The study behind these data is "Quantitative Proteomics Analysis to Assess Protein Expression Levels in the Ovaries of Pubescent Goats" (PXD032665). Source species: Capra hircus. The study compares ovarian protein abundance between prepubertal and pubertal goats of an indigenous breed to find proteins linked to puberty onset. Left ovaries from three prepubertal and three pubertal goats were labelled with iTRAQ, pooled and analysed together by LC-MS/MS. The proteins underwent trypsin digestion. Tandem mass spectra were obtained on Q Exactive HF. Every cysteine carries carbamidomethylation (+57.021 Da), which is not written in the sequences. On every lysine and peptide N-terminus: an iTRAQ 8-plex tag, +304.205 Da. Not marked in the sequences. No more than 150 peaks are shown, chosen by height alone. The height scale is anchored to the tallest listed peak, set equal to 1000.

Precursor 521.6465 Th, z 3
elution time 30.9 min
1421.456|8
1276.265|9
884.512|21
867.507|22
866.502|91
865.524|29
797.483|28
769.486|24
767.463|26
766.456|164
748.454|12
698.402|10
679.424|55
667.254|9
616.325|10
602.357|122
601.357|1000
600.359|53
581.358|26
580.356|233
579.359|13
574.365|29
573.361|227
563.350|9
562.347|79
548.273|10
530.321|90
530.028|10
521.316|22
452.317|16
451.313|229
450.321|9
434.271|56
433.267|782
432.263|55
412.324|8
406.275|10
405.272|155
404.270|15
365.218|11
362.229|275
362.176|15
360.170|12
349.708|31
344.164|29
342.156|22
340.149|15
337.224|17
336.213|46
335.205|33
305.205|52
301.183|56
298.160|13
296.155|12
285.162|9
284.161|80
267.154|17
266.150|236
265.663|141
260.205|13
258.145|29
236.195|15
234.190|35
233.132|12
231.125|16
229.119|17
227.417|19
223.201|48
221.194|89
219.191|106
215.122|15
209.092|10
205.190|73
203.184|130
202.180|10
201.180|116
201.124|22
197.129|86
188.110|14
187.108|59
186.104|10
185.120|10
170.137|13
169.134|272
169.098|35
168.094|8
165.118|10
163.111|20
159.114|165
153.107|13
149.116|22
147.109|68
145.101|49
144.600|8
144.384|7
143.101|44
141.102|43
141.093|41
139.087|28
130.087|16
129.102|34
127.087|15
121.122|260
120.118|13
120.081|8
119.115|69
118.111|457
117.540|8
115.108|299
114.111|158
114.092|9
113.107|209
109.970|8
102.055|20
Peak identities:
Imm-E 102.06
reporter ion 113.11
reporter ion 114.11
reporter ion 115.11
reporter ion 118.11
reporter ion 119.12
reporter ion 120.12
reporter ion 121.12
internal-AP-CO 141.10
internal-AP 169.10
internal-PV-CO 169.13
internal-PV-CO 13C 170.14
internal-VS 187.11
internal-VS 13C 188.11
internal-PV 197.13
internal-VE-CO 201.12
internal-VE 229.12
internal-PAP 266.15
internal-PAP 13C 267.15
b1 362.23
internal-PAPV 365.22
a2 405.27
a2 13C 406.28
b2 433.27
b2 13C 434.27
y1 451.31
y1 13C 452.32
b3 530.32
y2-H2O 562.35
y2-H2O 13C 563.35
a4 573.36
a4 13C 574.37
y2 580.36
y2 13C 581.36
b4 601.36
b4 13C 602.36
y3 679.42
b5 698.40
y4-H2O 748.45
y4 766.46
y4 13C 767.46
a6 769.49
b6 797.48
y5 865.52
b7-H2O 866.50
b7-H2O 13C 867.51
b7 884.51
Best candidate: GAPAPVSVEK
P(correct): 0.99
Modifications: only the fixed ones; Chemical formula: C56[13C]14H119N17[15N]2O20; Precursor mass error: -7.2 ppm; Share of listed intensity explained: 74%; Bond coverage: 9 of 9; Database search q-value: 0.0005; Precursor neutral mass: 1561.918 Da; Order not shown by the fragments: none